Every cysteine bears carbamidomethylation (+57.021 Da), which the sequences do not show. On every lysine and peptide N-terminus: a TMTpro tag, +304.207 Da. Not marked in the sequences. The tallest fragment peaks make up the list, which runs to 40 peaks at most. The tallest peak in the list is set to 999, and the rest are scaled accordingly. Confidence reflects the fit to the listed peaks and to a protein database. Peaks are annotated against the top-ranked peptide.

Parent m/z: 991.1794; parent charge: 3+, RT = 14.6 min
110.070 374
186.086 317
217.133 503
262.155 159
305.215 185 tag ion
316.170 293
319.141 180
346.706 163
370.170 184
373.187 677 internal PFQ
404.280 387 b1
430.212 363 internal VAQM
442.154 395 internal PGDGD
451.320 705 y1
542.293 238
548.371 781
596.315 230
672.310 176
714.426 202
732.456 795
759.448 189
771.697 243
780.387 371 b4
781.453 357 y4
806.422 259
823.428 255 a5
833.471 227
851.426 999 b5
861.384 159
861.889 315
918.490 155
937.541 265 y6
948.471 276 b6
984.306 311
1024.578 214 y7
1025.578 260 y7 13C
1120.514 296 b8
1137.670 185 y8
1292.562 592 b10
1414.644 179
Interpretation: VSCEAPGDGDPFQGLLSGVAQMK (0.99)
Modified residues: only the fixed ones
Elemental formula: C116[13C]14H209N29[15N]4O41S2
Precursor error: +2.9 ppm
Intensity explained: 51%
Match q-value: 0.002
Neutral mass: 2970.516 Da
Order not fixed by the main ion series: S2-E4, G7-D8, G9-D10, P11-L15, G18-V19, A20-M22

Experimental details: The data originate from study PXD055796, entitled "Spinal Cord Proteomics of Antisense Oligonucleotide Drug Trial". Sample source (organism): Homo sapiens. Sample details: run type: fraction series; material: spinal cord tissue; extract: high-pH reversed-phase peptide fraction; fraction: 05. Enzyme: trypsin. Data were collected with HCD fragmentation on Orbitrap Astral.